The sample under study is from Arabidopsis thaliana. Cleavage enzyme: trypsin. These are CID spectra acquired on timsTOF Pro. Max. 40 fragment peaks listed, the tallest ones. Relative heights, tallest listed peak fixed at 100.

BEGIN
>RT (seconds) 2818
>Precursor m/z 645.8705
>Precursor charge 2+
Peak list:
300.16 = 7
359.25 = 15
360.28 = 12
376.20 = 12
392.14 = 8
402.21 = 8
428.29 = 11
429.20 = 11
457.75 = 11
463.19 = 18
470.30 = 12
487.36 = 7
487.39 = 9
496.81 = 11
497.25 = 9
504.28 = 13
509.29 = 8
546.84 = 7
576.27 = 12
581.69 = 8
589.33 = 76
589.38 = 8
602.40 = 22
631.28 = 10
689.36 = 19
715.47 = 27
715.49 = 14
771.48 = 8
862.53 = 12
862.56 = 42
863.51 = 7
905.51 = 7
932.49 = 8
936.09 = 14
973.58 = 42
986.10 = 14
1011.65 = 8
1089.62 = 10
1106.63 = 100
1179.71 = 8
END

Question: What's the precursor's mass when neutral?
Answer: 1289.726 Da, from (m/z − 1.00728) × 2.

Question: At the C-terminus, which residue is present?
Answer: K, that is, lysine.

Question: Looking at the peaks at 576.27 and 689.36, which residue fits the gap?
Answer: Difference 113.09, in line with leucine or isoleucine (L/I) (residue mass 113.08).

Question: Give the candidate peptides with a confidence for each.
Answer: IADEFLDKLVK
Conf.: firm, 99%

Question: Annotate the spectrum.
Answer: 300.16 -> b_3, 429.20 -> b_4, 457.75 -> b_8-H2O 2+, 463.19 -> int(ADEF), 470.30 -> int(LDKL), 487.36 -> y_4, 576.27 -> b_5, 589.33 -> y_10 2+, 602.40 -> y_5, 689.36 -> b_6, 715.47 -> y_6, 862.53 -> y_7, 932.49 -> b_8, 973.58 -> y_8-H2O, 1089.62 -> y_9-NH3, 1106.63 -> y_9

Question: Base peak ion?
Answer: The identity of the m/z 1106.63 peak is y_9: the last 9 residues (DEFLDKLVK), charge 1+.

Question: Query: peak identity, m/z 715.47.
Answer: The identity of the m/z 715.47 peak is y_6: the last 6 residues (LDKLVK), charge 1+.

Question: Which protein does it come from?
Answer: Aminoaldehyde dehydrogenase ALDH10A9, peroxisomal (ALDH10A9, Q9STS1), residues 306 to 316.

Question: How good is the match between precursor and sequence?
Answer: The calculated m/z equals 645.8688; accordingly, the error equals +2.6 ppm.